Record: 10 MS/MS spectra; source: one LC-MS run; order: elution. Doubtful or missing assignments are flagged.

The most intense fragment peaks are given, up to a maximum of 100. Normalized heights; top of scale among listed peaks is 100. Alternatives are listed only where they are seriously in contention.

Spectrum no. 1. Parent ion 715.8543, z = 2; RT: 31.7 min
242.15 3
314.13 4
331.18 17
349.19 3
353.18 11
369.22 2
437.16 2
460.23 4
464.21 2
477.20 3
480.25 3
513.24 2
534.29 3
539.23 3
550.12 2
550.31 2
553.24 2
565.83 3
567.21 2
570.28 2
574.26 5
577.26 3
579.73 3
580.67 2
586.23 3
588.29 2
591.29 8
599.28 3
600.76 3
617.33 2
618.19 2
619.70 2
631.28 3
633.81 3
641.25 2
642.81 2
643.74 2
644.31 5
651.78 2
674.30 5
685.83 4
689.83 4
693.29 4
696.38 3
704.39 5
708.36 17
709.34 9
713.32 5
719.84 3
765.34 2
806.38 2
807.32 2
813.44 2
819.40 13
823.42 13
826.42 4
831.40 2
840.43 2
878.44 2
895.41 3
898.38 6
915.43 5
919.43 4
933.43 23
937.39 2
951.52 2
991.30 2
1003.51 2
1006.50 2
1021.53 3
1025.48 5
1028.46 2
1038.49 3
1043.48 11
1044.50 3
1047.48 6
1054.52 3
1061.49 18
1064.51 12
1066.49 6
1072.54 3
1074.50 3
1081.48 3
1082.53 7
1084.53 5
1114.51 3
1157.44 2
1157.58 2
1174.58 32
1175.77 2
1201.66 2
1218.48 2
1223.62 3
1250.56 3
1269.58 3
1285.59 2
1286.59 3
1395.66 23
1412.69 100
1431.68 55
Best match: QQIQNDLNQW(+15.99)K
Reliability: 75%
What each peak is: y2-H2O = 331.18; y2 = 349.19; b3-NH3 = 353.18; b4-H2O = 480.25; y4-NH3 = 574.26; y4 = 591.29; y10-H2O++ = 642.81; y5 = 704.39; b6-H2O = 709.34; y6 = 819.40; b7 = 840.43; y7-H2O = 915.43; y7 = 933.43; y8-H2O = 1043.48; a9 = 1054.52; y8 = 1061.49; b9-H2O = 1064.51; b9 = 1082.53; y9 = 1174.58

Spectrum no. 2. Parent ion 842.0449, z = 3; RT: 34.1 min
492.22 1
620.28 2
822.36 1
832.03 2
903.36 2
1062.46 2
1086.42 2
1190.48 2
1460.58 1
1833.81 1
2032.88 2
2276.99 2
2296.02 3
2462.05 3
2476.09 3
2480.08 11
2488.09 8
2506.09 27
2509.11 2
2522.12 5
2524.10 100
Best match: LDQGNLHTSVSSAQGQDAAQSEEK with an aluminium ion in place of three protons (+23.958 Da); the site is not settled
Reliability: 40%
What each peak is: y4 = 492.22; y5 = 620.28; y10 = 1086.42; b18 = 1833.81; b20 = 2032.88; y22 = 2296.02; parent = 2524.10

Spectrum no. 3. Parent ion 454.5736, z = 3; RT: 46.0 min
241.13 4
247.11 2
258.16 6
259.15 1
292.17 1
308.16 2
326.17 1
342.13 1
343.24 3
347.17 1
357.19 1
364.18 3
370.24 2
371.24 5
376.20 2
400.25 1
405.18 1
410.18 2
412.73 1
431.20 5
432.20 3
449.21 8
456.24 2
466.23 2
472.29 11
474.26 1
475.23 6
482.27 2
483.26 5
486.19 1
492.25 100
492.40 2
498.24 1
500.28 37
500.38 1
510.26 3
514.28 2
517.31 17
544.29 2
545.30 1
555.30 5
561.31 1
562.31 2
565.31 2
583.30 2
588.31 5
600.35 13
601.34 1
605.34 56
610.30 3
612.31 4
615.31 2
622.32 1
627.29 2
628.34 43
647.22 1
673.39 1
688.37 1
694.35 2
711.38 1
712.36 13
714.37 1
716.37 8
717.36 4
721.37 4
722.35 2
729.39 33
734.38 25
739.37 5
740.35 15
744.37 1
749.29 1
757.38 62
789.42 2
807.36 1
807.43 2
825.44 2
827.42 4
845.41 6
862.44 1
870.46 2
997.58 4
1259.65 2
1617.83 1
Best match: TRLEQEIAT(-18.01)YR
Reliability: 85%
What each peak is: b2-NH3 = 241.13; internal-T(-18.01)Y = 247.11; b2 = 258.16; a3 = 343.24; b3 = 371.24; a4 = 472.29; y4-NH3 = 475.23; b4-H2O = 482.27; y4 = 492.25; b4 = 500.28; y5-NH3 = 588.31; a5 = 600.35; y5 = 605.34; y10-NH3++ = 622.32; b5 = 628.34; y6-H2O = 716.37; y6-NH3 = 717.36; a6 = 729.39; y6 = 734.38; b6-H2O = 739.37; b6-NH3 = 740.35; b6 = 757.38; y7-NH3 = 845.41; y7 = 862.44; b7 = 870.46

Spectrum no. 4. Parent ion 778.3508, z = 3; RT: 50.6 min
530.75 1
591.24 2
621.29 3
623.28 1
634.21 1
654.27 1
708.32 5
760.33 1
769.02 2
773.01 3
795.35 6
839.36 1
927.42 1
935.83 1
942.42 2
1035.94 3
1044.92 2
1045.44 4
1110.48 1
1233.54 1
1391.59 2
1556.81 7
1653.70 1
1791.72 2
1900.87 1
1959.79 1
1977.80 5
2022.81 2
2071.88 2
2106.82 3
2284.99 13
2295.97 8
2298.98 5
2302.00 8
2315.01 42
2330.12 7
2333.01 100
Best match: LLEGEDAHLSSSQFSSGSQSSR, carrying an aluminium ion in place of three protons (+23.958 Da) at an undetermined site
Reliability: 40%
What each peak is: y6 = 621.29; y7 = 708.32; y8 = 795.35; y9 = 942.42; y20-H2O++ = 1044.92; y20-NH3++ = 1045.44; y21++ = 1110.48; b13 = 1391.59; y17 = 1791.72; y19-H2O = 1959.79; y19 = 1977.80; b20 = 2071.88; y20 = 2106.82; parent = 2333.01

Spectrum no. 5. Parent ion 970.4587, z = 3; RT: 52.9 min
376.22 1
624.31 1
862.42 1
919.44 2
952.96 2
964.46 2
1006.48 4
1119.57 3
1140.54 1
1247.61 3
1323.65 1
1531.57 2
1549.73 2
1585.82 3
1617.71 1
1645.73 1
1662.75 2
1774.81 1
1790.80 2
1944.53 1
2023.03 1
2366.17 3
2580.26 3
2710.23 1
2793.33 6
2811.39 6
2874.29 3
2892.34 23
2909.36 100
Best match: QAESQSQERIS(+79.97)PQIQLSGQTEQTQK
Reliability: 55%
Lower-ranked matches: QAES(+79.97)QSQERISPQIQLSGQTEQTQK (prob. 15%); QAESQS(+79.97)QERISPQIQLSGQTEQTQK (prob. 10%)
The site of the modification is ambiguous.
What each peak is (top candidate): y3 = 376.22; y11++ = 624.31; y7 = 862.42; y8 = 919.44; parent-H2O+++ = 964.46; y9 = 1006.48; y10 = 1119.57; b10-NH3 = 1140.54; y11 = 1247.61; b12-H3PO4 = 1323.65; y14 = 1585.82; b14-NH3 = 1645.73; b14 = 1662.75; b15 = 1790.80; y20 = 2366.17; y23 = 2710.23; parent = 2909.36

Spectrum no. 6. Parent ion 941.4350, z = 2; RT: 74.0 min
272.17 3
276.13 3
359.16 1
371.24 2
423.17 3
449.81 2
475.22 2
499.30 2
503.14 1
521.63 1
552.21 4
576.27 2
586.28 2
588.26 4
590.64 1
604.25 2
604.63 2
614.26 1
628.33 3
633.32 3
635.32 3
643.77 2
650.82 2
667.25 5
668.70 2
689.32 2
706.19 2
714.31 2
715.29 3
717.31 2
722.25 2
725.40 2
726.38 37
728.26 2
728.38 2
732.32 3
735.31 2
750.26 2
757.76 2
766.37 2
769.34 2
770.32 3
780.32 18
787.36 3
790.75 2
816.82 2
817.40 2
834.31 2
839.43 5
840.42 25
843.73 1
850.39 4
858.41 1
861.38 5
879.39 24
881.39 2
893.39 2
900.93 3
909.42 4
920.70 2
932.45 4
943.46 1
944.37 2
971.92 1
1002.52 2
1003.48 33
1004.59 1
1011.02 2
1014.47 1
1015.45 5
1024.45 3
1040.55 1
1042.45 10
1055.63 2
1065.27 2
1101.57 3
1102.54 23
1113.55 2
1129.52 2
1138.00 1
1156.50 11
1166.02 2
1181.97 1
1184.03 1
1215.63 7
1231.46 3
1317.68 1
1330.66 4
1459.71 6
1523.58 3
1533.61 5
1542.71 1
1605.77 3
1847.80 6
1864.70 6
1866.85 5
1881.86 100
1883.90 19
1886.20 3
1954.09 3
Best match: not identified

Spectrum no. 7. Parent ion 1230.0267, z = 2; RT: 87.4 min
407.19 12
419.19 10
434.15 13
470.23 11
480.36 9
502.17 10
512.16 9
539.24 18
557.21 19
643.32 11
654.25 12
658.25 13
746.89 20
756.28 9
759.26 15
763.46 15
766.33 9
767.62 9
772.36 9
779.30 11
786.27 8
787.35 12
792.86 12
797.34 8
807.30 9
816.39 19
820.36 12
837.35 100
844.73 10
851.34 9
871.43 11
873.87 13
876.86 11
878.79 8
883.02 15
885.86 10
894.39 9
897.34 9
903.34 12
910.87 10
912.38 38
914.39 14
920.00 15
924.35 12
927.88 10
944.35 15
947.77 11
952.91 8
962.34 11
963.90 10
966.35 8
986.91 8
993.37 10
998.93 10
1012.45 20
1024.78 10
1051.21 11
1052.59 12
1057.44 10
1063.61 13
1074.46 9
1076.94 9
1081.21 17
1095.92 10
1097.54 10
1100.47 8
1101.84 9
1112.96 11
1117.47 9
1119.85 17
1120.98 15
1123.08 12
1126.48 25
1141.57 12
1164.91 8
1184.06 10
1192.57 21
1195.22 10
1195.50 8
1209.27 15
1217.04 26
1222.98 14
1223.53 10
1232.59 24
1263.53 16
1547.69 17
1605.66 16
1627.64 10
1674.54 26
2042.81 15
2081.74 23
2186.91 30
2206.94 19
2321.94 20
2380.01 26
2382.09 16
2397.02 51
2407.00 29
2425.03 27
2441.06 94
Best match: VYINYYDM(+15.99)NAANVGW(+15.99)NNSTFA
Reliability: 35%
What each peak is: y4-H2O = 407.19; y5 = 539.24; b6 = 816.39; y7-H2O = 837.35; y8 = 912.38; b7-NH3 = 914.39; b10 = 1263.53

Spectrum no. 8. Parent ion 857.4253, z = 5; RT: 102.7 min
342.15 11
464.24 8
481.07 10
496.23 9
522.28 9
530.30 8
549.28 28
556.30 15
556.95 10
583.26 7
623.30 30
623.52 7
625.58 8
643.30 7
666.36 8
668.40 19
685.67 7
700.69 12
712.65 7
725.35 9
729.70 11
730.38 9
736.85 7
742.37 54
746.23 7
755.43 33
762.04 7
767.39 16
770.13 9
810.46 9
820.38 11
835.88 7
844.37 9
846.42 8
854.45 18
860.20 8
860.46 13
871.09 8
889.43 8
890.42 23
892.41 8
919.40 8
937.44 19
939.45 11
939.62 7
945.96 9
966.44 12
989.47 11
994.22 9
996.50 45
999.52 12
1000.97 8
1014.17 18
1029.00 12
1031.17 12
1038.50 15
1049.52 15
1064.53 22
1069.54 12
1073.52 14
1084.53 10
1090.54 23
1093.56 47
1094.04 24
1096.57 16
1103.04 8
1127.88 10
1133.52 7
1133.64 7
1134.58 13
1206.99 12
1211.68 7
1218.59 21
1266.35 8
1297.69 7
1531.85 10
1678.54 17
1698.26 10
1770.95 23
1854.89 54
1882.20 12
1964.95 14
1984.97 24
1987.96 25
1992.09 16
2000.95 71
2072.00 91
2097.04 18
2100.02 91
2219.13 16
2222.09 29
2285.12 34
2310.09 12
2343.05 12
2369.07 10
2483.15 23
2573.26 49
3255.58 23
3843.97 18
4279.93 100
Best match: ADKQEAVFENLDKPGETQVISYE(+14.02)MLHVTPPM(+15.99)SPPDVLK
Reliability: 25%
What each peak is: internal-PPM(+15.99) = 342.15; b11++ = 623.30; b6 = 643.30; y6 = 668.40; b19+++ = 700.69; b7-NH3 = 725.35; b7 = 742.37; y7 = 755.43; b21+++ = 767.39; b8 = 889.43; b26+++ = 996.50; y9 = 999.52; b18++ = 1000.97; y10 = 1096.57; b30+++ = 1127.88; b17-H2O = 1854.89; y35++ = 1984.97; b18 = 2000.95; b19 = 2100.02

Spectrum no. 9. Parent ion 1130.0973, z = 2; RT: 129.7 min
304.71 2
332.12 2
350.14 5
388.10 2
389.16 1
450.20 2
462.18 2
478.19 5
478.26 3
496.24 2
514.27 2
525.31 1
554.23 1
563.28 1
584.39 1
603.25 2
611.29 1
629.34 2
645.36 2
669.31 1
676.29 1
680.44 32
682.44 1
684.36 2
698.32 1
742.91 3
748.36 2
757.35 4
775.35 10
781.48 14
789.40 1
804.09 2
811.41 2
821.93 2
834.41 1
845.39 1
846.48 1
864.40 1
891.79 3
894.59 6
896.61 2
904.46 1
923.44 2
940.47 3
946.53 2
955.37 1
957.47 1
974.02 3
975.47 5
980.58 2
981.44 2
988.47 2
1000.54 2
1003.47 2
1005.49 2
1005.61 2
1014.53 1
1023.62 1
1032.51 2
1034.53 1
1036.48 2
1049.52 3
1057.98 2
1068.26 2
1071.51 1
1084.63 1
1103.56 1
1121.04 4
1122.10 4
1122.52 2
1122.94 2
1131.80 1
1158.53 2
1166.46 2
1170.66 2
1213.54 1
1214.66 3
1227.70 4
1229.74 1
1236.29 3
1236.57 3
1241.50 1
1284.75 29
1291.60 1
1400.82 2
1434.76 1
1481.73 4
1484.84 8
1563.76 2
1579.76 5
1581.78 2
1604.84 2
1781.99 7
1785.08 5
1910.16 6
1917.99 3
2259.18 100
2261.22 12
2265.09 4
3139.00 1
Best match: M(+31.99)SVQPTVSLGGFEITPPVVLR
Reliability: 85%
What each peak is: b3 = 350.14; a4 = 450.20; b4 = 478.19; b6 = 676.29; y6 = 680.44; y14++ = 742.91; b7-H2O = 757.35; b7 = 775.35; y7 = 781.48; b8-NH3 = 845.39; y8 = 894.59; y18-H2O++ = 946.53; b9-H2O = 957.47; b9 = 975.47; y9-H2O = 1005.61; y9 = 1023.62; b10 = 1032.51; b11-H2O = 1071.51; y10 = 1170.66; y11 = 1227.70; b12 = 1236.57; y12 = 1284.75; y14 = 1484.84; b15 = 1579.76; y17 = 1781.99; parent = 2259.18

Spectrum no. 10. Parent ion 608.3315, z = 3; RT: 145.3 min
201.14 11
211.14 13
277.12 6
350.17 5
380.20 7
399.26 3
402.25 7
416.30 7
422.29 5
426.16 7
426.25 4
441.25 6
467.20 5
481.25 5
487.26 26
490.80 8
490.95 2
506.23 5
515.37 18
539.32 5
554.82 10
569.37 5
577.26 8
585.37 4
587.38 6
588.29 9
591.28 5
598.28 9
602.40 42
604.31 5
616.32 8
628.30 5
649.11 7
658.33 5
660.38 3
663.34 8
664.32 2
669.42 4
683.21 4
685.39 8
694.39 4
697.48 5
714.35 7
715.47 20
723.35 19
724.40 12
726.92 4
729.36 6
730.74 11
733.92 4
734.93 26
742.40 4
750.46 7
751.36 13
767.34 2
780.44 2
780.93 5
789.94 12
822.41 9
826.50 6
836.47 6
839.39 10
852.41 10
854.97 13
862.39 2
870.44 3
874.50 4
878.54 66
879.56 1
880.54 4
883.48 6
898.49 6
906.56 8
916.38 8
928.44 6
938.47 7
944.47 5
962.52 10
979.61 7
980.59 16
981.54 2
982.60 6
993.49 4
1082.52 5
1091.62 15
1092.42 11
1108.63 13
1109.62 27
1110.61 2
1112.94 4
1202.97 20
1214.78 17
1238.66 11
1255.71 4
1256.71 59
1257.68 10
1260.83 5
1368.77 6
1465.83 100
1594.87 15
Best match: no peptide assigned

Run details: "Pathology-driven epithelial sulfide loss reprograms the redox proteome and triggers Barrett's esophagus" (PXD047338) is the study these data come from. The sample was taken from Homo sapiens. Conditions of this sample: material: esophageal biopsy. The protease used was trypsin. MS/MS acquired on timsTOF Pro 2.